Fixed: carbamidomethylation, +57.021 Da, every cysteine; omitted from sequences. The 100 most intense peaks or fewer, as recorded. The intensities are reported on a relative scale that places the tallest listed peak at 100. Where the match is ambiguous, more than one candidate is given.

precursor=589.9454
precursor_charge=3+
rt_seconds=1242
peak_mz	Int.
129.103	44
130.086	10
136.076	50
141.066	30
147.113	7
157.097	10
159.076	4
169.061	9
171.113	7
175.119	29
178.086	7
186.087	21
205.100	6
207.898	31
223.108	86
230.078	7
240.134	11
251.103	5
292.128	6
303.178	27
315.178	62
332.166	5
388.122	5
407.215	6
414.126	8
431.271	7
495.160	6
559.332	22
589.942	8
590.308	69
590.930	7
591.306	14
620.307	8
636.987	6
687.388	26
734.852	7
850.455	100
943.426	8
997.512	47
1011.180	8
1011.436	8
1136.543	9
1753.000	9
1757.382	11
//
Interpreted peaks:
ion	m/z
y_1+	175.119
y_2+	303.178
y_3+	431.271
y_4+	559.332
y_5+	687.388
y_6+	850.455
y_7+	997.512
y_9++	620.307
y_11++	734.852
b_2+	186.087
b_2-NH3+	169.061
prec+++	589.942
int(ND)	230.078
int(YQ)	292.128
imm. Y	136.076
Likeliest peptide: NANDNNQFYQQKQR - 0.99
Theoretical neutral mass: 1766.8085 Da
Precursor error: +3.3 ppm
Explained intensity: 43%
Cleavages seen: 10 of 13
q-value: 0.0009
Precursor neutral mass: 1766.814 Da
Residues the ladder does not order: N1-A2, D4-N5, N6-Q7

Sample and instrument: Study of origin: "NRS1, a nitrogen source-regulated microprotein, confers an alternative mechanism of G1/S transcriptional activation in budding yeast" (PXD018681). The sample was obtained from Saccharomyces cerevisiae. Freezer-mill lysis, anti-MYC immunoprecipitation on protein G Sepharose, SDS-PAGE whole-lane excision, in-gel trypsin digestion; C18 nanoLC (56-min gradient) on Q Exactive HF, top-15 data-dependent HCD. Digestion was done with trypsin. The mass spectrometer was Q Exactive HF.